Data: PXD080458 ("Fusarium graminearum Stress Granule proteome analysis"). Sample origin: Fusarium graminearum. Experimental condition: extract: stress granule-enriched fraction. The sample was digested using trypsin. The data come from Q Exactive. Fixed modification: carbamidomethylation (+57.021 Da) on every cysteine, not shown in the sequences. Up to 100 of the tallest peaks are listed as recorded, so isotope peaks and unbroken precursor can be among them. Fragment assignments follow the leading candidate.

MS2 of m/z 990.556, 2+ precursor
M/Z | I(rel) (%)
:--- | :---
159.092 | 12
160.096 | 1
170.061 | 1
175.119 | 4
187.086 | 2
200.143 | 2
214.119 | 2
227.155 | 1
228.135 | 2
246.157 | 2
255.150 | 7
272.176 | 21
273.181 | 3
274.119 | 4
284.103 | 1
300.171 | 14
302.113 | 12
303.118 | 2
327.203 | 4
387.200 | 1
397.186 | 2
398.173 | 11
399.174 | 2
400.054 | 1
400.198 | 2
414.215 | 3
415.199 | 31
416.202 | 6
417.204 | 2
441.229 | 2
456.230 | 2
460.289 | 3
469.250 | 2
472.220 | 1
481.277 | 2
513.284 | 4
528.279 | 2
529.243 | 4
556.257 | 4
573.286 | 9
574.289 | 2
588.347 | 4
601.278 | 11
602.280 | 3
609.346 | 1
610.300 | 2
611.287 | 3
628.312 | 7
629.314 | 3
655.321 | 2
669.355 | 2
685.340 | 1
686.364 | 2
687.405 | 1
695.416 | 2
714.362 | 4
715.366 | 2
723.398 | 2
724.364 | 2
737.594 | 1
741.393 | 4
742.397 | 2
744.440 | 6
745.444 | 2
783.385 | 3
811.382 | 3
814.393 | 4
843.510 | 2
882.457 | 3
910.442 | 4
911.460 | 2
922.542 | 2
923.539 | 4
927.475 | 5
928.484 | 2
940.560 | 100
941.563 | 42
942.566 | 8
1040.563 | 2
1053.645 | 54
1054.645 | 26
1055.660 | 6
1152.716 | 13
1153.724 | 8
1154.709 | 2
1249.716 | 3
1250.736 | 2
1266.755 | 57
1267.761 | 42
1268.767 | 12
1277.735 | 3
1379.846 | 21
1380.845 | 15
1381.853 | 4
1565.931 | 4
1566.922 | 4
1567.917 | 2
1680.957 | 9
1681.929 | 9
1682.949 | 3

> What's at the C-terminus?
Arginine [R].

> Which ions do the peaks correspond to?
imm. W = 159.09; imm. W iso1 = 160.10; y1 = 175.12; int. NV = 214.12; int. IN = 228.14; y2 = 246.16; a2 = 272.18; a2 iso1 = 273.18; int. DW-CO = 274.12; b2 = 300.17; int. DW = 302.11; int. DW iso1 = 303.12; int. INV = 327.20; a3 = 387.20; b3-H2O = 397.19; int. WIN = 414.22; b3 = 415.20; b3 iso1 = 416.20; b3 iso2 = 417.20; y4 = 460.29; int. PVGVQ = 481.28; int. WINV = 513.28; int. IDWI = 528.28; int. DWIN = 529.24; a4 = 573.29; a4 iso1 = 574.29; y5 = 588.35; b4 = 601.28; b4 iso1 = 602.28; a5 = 686.36; b5 = 714.36; b5 iso1 = 715.37; y7 = 744.44; y7 iso1 = 745.44; b6-NH3 = 811.38; y8 = 843.51; b7-NH3 = 910.44; y9-H2O = 922.54; y9-NH3 = 923.54; b7 = 927.48; b7 iso1 = 928.48; y9 = 940.56; y9 iso1 = 941.56; y9 iso2 = 942.57; b8 = 1040.56; y10 = 1053.65; y10 iso1 = 1054.65; y11 = 1152.72; y11 iso1 = 1153.72; y12 = 1266.76; y12 iso1 = 1267.76; y12 iso2 = 1268.77; y13 = 1379.85; y13 iso1 = 1380.85; y13 iso2 = 1381.85; y14 = 1565.93; y14 iso1 = 1566.92; y14 iso2 = 1567.92; y15 = 1680.96

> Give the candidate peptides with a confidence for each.
WIDWINVLPVGVQTIAR
Confidence: confident